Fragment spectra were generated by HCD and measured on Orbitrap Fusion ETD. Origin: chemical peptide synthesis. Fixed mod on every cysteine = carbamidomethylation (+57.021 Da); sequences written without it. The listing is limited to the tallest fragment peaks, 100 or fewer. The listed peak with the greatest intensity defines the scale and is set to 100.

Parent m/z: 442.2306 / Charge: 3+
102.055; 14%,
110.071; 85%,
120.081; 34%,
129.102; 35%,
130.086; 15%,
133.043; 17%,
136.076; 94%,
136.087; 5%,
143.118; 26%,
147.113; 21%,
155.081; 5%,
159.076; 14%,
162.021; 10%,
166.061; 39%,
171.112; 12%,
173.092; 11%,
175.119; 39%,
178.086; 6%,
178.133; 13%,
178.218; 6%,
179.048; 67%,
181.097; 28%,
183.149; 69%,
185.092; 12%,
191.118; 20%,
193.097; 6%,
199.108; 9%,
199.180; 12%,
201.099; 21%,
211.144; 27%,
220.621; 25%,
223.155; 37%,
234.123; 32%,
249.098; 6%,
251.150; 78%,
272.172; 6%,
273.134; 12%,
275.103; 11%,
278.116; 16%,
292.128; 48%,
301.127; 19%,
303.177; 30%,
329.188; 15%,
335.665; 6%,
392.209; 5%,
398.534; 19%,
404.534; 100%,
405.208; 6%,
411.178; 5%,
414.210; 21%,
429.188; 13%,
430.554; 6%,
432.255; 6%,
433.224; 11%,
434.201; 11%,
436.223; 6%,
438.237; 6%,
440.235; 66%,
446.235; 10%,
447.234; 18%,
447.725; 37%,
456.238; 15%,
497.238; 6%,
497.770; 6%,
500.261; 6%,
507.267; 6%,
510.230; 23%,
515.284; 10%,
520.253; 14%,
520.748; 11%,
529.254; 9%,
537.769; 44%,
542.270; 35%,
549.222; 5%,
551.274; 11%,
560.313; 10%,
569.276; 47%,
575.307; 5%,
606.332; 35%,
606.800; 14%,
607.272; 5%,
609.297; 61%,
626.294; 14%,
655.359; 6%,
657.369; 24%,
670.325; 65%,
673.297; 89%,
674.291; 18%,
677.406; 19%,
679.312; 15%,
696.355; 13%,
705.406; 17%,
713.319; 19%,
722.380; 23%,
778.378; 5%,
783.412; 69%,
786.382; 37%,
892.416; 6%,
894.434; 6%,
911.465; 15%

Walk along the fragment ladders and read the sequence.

The precursor at m/z 442.2306 with charge 3+ has a neutral mass of 1323.670 Da.

Stepping through the y ions from the C-terminus, beginning from water plus a proton (19.018):
y1 175.119: +156.101 = R
y2 303.177: +128.058 = Q
y3 440.235: +137.058 = H
y4 569.276: +129.041 = E
y5 670.325: +101.049 = T
y6 783.412: +113.087 = L/I
y7 911.465: +128.053 = Q
How far from the last y ion to MH+? 413.21 = a gap of unknown composition

Reading the b ions from the N-terminus, with a proton (1.007) as the start:
b2 251.150: +250.143 = perhaps H + L/I (order unknown)
b3 414.210: +163.060 = Y
b4 542.270: +128.060 = Q
b5 655.359: +113.089 = L/I

Result: [250.143]YQLTEHQR, incomplete where a mass is shown. Any L could be I.

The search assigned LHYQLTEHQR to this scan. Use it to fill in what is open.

250.143 = LH (calculated 250.143)
Calculated mass 1323.668 Da; observed 1323.670 Da.

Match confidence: high
Assigned peaks: 175.119 y1; 303.177 y2; 440.235 y3; 220.621 y3^2; 569.276 y4; 670.325 y5; 335.665 y5^2; 783.412 y6; 392.209 y6^2; 911.465 y7; 456.238 y7^2; 537.769 y8^2; 404.534 y9^3; 251.150 b2; 414.210 b3; 542.270 b4; 655.359 b5; 551.274 y4-H2O; 894.434 y7-NH3; 447.234 y7-H2O^2; 447.725 y7-NH3^2; 529.254 y8-NH3^2; 223.155 a2; 436.223 prec-H2O^3; 405.208 internal-YQL; 429.188 internal-HYQ; 102.055 imm. E; 110.071 imm. H; 136.076 imm. Y